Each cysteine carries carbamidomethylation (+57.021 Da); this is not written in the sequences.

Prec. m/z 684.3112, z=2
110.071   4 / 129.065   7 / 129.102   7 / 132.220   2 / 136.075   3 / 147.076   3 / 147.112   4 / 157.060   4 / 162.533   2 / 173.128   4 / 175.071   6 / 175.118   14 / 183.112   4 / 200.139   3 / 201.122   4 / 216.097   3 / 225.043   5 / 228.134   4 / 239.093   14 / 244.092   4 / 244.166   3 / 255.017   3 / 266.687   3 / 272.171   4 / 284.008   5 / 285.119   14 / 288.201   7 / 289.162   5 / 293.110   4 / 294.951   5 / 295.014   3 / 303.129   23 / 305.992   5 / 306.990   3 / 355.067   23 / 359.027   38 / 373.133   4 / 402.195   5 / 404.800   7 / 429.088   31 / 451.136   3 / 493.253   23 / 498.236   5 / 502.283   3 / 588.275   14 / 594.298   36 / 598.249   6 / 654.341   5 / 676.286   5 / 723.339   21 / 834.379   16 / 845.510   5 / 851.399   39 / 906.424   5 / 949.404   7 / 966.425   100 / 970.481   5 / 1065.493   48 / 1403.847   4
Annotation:
175.12 y1
289.16 y2
493.25 y4
594.30 y5
723.34 y6
851.40 y7
966.43 y8
1065.49 y9
175.07 b2
303.13 b3
402.20 b4
834.38 y7-NH3
949.40 y8-NH3
588.28 y10-H2O++
157.06 b2-H2O
285.12 b3-H2O
147.08 a2
200.14 int(QV-CO)
216.10 int(SQ)
228.13 int(QV)
244.09 int(DQ)
373.13 int(DQE)
Suggested sequence: SSQVDQETGFNR
Conf.: near certain, 99%
Modified residues: none
Formula: C55H86N18O23
Calculated mass: 1366.6113 Da
Backbone bonds with an ion: 9 of 11
Protein: E3 ubiquitin-protein ligase Praja-2 (PJA2, O43164)
Organism: Homo sapiens

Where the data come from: This sample is of Homo sapiens origin. Method used for fragmentation: HCD.